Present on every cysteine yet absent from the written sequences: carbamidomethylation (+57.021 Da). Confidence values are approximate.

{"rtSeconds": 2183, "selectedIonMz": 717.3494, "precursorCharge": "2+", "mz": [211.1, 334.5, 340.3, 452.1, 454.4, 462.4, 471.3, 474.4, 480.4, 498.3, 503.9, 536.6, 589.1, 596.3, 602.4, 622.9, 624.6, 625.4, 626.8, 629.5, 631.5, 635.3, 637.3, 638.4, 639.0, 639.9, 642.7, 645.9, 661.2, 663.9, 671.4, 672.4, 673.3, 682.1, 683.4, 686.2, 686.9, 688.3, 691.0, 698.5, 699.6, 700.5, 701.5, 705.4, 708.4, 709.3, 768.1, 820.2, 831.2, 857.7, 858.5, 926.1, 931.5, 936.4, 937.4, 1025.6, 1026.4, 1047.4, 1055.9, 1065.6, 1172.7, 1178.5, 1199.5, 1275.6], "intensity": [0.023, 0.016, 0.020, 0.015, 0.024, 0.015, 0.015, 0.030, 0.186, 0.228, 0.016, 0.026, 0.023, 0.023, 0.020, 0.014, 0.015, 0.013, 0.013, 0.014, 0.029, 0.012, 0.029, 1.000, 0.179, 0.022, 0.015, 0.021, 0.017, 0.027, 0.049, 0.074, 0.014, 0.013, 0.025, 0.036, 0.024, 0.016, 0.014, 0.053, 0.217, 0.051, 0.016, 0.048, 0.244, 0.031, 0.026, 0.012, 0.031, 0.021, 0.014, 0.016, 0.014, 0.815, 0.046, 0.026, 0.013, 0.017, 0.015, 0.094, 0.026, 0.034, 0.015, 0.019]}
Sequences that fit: {"GTPLEPSDQ(deam)VFSR": "fairly high"}
Modified residues: deamidation on Q9
Chemical formula: C62H96N16O23
Monoisotopic mass: 1432.6834 Da
Precursor mass error: +0.6 ppm
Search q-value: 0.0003
Stretches of unproven order: G1-T2, P6-D8, Q9-V10, S12-R13
Assigned peaks:
  480.4 b5-H2O+
  498.3 b5+
  637.3 y5+
  638.4 y11++
  708.4 prec-H2O++
  936.4 y8+
  937.4 y8+ iso1
  1025.6 b10+
  1026.4 b10+ iso1
  1065.6 y9+
  1172.7 b11+
  1178.5 y10+

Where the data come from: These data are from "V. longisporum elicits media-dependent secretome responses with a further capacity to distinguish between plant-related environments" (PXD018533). In terms of species, the sample is from Verticillium longisporum. Experimental condition: strain: Vl43; material: culture supernatant (exoproteome); medium: simulated xylem medium; time: 4 days in test medium after 4 days pre-culture. The digestion used trypsin. For these measurements the instrument was LTQ Orbitrap Velos and fragmentation was done by CID. Fragment tolerance: 0.5 m/z.